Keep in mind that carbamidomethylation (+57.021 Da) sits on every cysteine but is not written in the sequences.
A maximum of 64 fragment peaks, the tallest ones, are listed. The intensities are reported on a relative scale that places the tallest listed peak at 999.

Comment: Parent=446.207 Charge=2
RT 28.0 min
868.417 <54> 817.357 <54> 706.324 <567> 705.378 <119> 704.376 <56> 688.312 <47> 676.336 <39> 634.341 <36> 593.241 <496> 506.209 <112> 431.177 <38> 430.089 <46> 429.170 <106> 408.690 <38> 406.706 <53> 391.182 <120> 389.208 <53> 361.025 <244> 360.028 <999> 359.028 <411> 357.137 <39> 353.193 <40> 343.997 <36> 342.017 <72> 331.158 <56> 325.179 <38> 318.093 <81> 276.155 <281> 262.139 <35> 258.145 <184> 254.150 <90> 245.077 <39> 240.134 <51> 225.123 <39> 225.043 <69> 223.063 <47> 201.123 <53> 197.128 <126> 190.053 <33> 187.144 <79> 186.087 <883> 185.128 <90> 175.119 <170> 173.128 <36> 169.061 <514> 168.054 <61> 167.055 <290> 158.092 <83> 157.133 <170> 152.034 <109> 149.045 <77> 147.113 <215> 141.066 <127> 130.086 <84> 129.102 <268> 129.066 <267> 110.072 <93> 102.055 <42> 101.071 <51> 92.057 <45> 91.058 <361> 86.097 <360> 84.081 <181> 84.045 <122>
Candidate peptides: {"GQLSDDEK": "99%"}
Mods: none; Theoretical neutral mass: 890.3981 Da; Bond coverage: 6 of 7; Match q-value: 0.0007; Protein match: Myosin-11 (MYH11, P35749); Protein's organism: Homo sapiens; Precursor neutral mass: 890.399 Da
Fragment annotation: b2 (186.087), y6 (706.324), b2-NH3 (169.061), y5 (593.241), imm L/I (86.097), y2 (276.155), y1-H2O (129.102), y1 (147.113), y2-H2O (258.145), imm K-NH3 (84.081), imm E-H2O (84.045), y3 (391.182), y4 (506.209), y1-NH3 (130.086), a2 (158.092), int(SDD) (318.093), y7-NH3 (817.357), int(LS) (201.123), imm Q (101.071), y6-H2O (688.312), imm E (102.055), int(DE) (245.077), y7-H2O++ (408.690), int(LSDD) (431.177), int(LS-CO) (173.128)

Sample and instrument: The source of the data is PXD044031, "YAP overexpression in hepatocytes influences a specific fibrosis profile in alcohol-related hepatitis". The sample derives from Homo sapiens. Cleaved with trypsin. Spectra from Q Exactive Plus, fragmentation method HCD.